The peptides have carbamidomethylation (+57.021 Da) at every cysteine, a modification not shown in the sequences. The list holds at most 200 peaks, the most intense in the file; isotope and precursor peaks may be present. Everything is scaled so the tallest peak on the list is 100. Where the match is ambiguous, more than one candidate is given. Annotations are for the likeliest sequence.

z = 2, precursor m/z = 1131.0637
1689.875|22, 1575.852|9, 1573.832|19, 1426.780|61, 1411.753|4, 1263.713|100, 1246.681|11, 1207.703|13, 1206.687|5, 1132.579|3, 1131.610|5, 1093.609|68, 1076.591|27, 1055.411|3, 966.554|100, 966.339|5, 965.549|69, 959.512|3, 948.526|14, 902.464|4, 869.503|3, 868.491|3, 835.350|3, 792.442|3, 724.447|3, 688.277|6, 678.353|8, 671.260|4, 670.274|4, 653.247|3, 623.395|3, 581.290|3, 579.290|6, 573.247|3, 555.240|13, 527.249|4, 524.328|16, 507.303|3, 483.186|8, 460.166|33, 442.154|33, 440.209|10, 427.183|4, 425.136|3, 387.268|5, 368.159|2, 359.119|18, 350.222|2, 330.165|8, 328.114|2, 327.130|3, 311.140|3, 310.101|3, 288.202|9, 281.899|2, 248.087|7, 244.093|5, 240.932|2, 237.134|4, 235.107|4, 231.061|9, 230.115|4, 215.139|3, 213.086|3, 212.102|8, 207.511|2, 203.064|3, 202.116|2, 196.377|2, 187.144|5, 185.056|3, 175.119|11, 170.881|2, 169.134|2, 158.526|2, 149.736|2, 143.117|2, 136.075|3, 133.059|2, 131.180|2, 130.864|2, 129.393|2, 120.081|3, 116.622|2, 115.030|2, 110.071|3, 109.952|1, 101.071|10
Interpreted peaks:
- y(12), 1263.71
- y(9), 965.55
- y(10), 1093.61
- y(13), 1426.78
- b(4)-H2O, 442.15
- b(4), 460.17
- y(10)-NH3, 1076.59
- y(14), 1573.83
- b(3), 359.12
- y(4), 524.33
- y(9)-NH3, 948.53
- b(5)-H2O, 555.24
- y(1), 175.12
- y(12)-NH3, 1246.68
- immonium Q, 101.07
- y(2), 288.20
- b(2), 231.06
- int(TLD), 330.17
- int(DFYG), 483.19
- int(PGSTVH), 579.29
- b(6), 688.28
- y(11), 1206.69
- y(3), 387.27
- int(DQ), 244.09
- int(TL-CO), 187.14
- b(6)-NH3, 671.26
- int(VH), 237.13
- b(6)-H2O, 670.27
- y(5), 623.40
- immonium Y, 136.08
- immonium H, 110.07
- b(5), 573.25
- y(4)-NH3, 507.30
- b(7), 835.35
- a(2), 203.06
- y(8), 868.49
- immonium F, 120.08
- int(TL), 215.14
- b(9), 1055.41
- int(FY), 311.14
- y(6), 724.45
- int(FYG), 368.16
What it could be: {"DDQTLDFYGIQPGSTVHVLR": "99%"}
Mods: none | Chemical formula: C100H153N27O33 | Monoisotopic mass: 2260.1124 Da | Neutral mass: 2260.113 Da | Order taken from the database: G13-S14

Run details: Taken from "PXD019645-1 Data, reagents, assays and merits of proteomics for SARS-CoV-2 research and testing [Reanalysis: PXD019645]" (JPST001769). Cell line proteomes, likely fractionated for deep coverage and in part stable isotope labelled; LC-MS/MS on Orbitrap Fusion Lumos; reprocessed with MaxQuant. Proteolytic enzyme: trypsin. Source instrument: Orbitrap Fusion Lumos.